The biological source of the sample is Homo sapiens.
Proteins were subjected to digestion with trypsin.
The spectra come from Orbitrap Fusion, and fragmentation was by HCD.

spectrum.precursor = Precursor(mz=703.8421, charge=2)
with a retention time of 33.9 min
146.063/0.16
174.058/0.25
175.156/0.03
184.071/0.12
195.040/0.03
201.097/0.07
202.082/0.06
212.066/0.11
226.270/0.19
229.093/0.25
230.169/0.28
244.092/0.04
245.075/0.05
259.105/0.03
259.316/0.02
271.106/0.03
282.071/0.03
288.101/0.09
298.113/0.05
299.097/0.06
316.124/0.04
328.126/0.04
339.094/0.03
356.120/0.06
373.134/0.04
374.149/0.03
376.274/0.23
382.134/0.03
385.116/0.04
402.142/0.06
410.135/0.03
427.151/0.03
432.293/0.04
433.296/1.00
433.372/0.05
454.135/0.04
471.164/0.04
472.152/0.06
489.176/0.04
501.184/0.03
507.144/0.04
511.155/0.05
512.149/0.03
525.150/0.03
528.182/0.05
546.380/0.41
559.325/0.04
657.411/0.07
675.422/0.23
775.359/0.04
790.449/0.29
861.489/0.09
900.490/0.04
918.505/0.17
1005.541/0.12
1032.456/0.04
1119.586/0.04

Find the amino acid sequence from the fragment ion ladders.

A precursor at m/z 703.8421 with charge 2+ means a neutral mass of 1405.670 Da.

Reading the y ions from the C-terminus, with water plus a proton (19.018) as the start:
y1 376.274: +357.256 = K(+229.16)
y2 433.296: +57.022 = G
y3 546.380: +113.084 = L/I
y4 675.422: +129.042 = E
y5 790.449: +115.027 = D
y6 861.489: +71.040 = A
y7 918.505: +57.016 = G
y8 1005.541: +87.036 = S
y9 1119.586: +114.045 = N
Taking the last y ion from MH+ leaves 287.09 = a stretch of undetermined residues

b series, reading in from the N-terminus, initial value a proton (1.007):
b1 174.058: +173.051 = M with the terminal +42.01
b2 288.101: +114.043 = N
b3 402.142: +114.041 = N
b4 489.176: +87.034 = S

The sequence assigned to this spectrum is [+42.0106]-MNNSGADEIGK[+229.1629], and its computed mass is 1405.671 Da. The masses do not tell L from I, so that choice is not read from the ladders.

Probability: 99%
Explained peaks:
433.296 y2
546.380 y3
790.449 y5
230.169 tag ion
229.093 internal NN
174.058 b1
376.274 y1
675.422 y4
918.505 y7
146.063 a1
184.071 internal NS-H2O
1005.541 y8
288.101 b2
861.489 y6
657.411 y4-H2O
201.097 internal NN-CO
202.082 internal NS
472.152 b4-NH3
402.142 b3
298.113 internal NNS-H2O
245.075 internal DE
528.182 b5-H2O
471.164 b4-H2O
316.124 internal NNS
900.490 y7-H2O
373.134 internal GADE
489.176 b4
1119.586 y9
244.092 internal GAD
385.116 b3-NH3
374.149 a3
259.105 internal NSG